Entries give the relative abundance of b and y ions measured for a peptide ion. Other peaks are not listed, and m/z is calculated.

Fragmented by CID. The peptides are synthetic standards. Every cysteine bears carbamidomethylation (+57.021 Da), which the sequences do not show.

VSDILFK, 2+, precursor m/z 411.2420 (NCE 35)
722.408|86 [y6+]
675.371|4 [b6+]
635.376|100 [y5+]
528.303|6 [b5+]
520.349|10 [y4+]
407.265|1 [y3+]
361.708|2 [y6++]
302.135|6 [b3+]
294.181|15 [y2+]
260.678|1 [y4++]
187.108|29 [b2+]
147.113|5 [y1+]

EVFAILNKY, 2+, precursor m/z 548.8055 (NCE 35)
915.530|57 [b8+]
868.493|29 [y7+]
787.435|9 [b7+]
721.424|19 [y6+]
673.392|14 [b6+]
650.387|31 [y5+]
560.308|17 [b5+]
537.303|100 [y4+]
458.269|26 [b8++]
447.224|12 [b4+]
434.750|19 [y7++]
424.219|38 [y3+]
376.187|6 [b3+]
310.176|10 [y2+]
229.118|9 [b2+]
182.081|32 [y1+]

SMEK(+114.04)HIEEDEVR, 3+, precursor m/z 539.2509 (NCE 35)
1026.485|2 [y8+]
969.446|1 [b7+]
889.426|4 [y7+]
840.403|1 [b6+]
776.342|15 [y6+]
764.857|5 [y11++]
727.319|6 [b5+]
721.317|1 [b11++]
699.336|100 [y10++]
671.783|19 [b10++]
647.299|18 [y5+]
634.815|28 [y9++]
607.261|8 [b9++]
590.260|2 [b4+]
549.748|3 [b8++]
518.257|21 [y4+]
513.746|23 [y8++]
485.227|10 [b7++]
445.217|6 [y7++]
420.705|6 [b6++]
403.230|6 [y3+]
364.163|3 [b5++]
348.122|4 [b3+]
274.187|25 [y2+]
219.080|9 [b2+]
175.119|3 [y1+]

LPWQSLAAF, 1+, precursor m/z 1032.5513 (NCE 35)
919.467|9 [y8+]
867.472|100 [b8+]
822.414|14 [y7+]
796.435|71 [b7+]
725.398|35 [b6+]
636.335|6 [y6+]
612.314|25 [b5+]
525.282|17 [b4+]
508.277|2 [y5+]
397.223|3 [b3+]

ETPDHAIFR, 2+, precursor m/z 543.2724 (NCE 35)
911.426|1 [b8+]
855.447|16 [y7+]
758.394|2 [y6+]
643.367|9 [y5+]
506.309|10 [y4+]
478.751|20 [y8++]
456.217|1 [b8++]
435.271|6 [y3+]
428.227|100 [y7++]
379.701|2 [y6++]
322.187|20 [y2+]
231.098|2 [b2+]
175.119|2 [y1+]

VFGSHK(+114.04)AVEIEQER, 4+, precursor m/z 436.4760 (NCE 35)
841.432|1 [b7+]
803.389|2 [y6+]
674.347|5 [y5+]
656.338|7 [b11++]
608.320|1 [y9++]
591.817|30 [b10++]
561.263|26 [y4+]
548.609|71 [y13+++]
535.275|30 [b9++]
528.257|6 [b5+]
523.595|2 [b13+++]
499.587|100 [y12+++]
480.581|10 [y11+++]
470.754|4 [b8++]
451.733|2 [y7++]
432.220|9 [y3+]
421.219|12 [b7++]
405.882|2 [y9+++]
394.880|17 [b10+++]
391.198|2 [b4+]
385.701|75 [b6++]
357.186|5 [b9+++]
337.677|8 [y5++]
314.171|2 [b8+++]
304.166|14 [b3+]
281.135|4 [y4++]
264.632|1 [b5++]
247.144|16 [b2+]
216.614|3 [y3++]
175.119|13 [y1+]

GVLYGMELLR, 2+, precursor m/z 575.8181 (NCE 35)
994.539|15 [y8+]
976.517|15 [b9+]
881.455|61 [y7+]
863.433|11 [b8+]
750.349|7 [b7+]
718.392|87 [y6+]
661.370|17 [y5+]
621.307|9 [b6+]
547.307|4 [y9++]
530.330|16 [y4+]
497.773|100 [y8++]
490.266|16 [b5+]
441.231|21 [y7++]
433.245|22 [b4+]
401.287|10 [y3+]
331.189|1 [y5++]
288.203|14 [y2+]
270.181|27 [b3+]
175.119|6 [y1+]

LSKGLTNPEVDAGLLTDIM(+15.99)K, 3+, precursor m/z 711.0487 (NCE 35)
1282.664|4 [b13+]
1225.642|2 [b12+]
1191.629|3 [y11+]
1154.605|4 [b11+]
1092.561|9 [y10+]
1039.578|5 [b10+]
1009.527|6 [y19++]
993.017|17 [b19++]
977.534|7 [y9+]
966.011|5 [y18++]
940.510|7 [b9+]
919.499|11 [b18++]
906.496|38 [y8+]
901.964|5 [y17++]
873.453|3 [y16++]
862.957|12 [b17++]
849.475|17 [y7+]
811.467|4 [b8+]
805.443|20 [b16++]
766.387|3 [y14++]
754.920|48 [b15++]
736.391|75 [y6+]
714.414|15 [b7+]
698.378|49 [b14++]
660.839|7 [y12++]
641.836|8 [b13++]
623.307|100 [y5+]
613.325|39 [b12++]
600.372|3 [b6+]
596.318|9 [y11++]
577.806|13 [b11++]
546.784|4 [y10++]
522.259|71 [y4+]
520.293|6 [b10++]
499.324|4 [b5+]
489.270|4 [y9++]
470.759|3 [b9++]
453.752|2 [y8++]
425.241|5 [y7++]
407.232|8 [y3+]
406.237|1 [b8++]
386.240|1 [b4+]
368.699|2 [y6++]
357.711|4 [b7++]
329.218|2 [b3+]
312.157|2 [y5++]
300.689|2 [b6++]
294.148|7 [y2+]
261.633|2 [y4++]

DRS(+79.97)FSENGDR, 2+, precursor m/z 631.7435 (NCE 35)
1088.368|8 [b9+]
991.352|7 [y8+]
973.341|3 [b8+]
916.320|2 [b7+]
824.353|14 [y7+]
802.277|4 [b6+]
677.285|12 [y6+]
673.234|1 [b5+]
590.253|8 [y5+]
586.202|2 [b4+]
574.230|100 [y9++]
544.688|2 [b9++]
461.210|15 [y4+]
439.134|6 [b3+]
347.167|2 [y3+]
290.146|2 [y2+]
272.135|5 [b2+]